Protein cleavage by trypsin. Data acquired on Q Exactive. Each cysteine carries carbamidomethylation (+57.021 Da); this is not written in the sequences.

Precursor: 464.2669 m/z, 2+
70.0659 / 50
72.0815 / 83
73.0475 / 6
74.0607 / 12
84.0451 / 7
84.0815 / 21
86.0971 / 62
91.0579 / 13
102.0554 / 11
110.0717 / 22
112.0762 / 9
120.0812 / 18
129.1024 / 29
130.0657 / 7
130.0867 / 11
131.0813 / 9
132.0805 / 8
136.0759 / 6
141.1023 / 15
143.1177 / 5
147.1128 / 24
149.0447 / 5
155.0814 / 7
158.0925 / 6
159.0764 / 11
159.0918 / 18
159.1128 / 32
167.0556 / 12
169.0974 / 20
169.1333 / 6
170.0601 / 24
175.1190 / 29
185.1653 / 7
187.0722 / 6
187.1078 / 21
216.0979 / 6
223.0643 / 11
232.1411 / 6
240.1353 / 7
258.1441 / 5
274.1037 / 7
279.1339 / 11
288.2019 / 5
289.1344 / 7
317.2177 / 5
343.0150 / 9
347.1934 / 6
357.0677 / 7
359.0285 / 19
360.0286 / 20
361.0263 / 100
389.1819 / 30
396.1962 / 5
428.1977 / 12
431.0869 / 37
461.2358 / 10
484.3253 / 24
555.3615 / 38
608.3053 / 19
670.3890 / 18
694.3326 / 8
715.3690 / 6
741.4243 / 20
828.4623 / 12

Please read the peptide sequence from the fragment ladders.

The 2+ precursor ion, m/z 464.2669, has neutral mass 926.519 Da.

y ladder from the C-terminus, baseline water + proton = 19.018:
y1 175.1190: +156.1012 = R
y(n) 484.3253: +309.2063 = a stretch of undetermined residues
y(n) 555.3615: +71.0362 = A
y(n) 670.3890: +115.0275 = D
y(n) 741.4243: +71.0353 = A
y(n) 828.4623: +87.0380 = S
Interval from the last y ion to the full peptide (MH+): 99.06 = V

b series, read from the N-terminus, beginning at a proton (1.007):
b2 187.1078: +186.1005 = a mass that would fit S + V
b3 258.1441: +71.0363 = A

These singly charged ions give only part of the sequence: VSADA[309.2063 Da]R.

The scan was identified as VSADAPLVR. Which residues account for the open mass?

PLV accounts for the 309.2063 gap (calc. 309.205).
The peptide's calculated mass is 926.519 Da.

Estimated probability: 99%
Peak assignments: imm P at 70.0659, imm V at 72.0815, imm L/I at 86.0971, y1-NH3 at 158.0925, a2 at 159.1128, b2-H2O at 169.0974, y1 at 175.1190, b2 at 187.1078, b3-H2O at 240.1353, b3 at 258.1441, internal SAD at 274.1037, y4 at 484.3253, y5 at 555.3615, y6 at 670.3890, y7 at 741.4243, y8 at 828.4623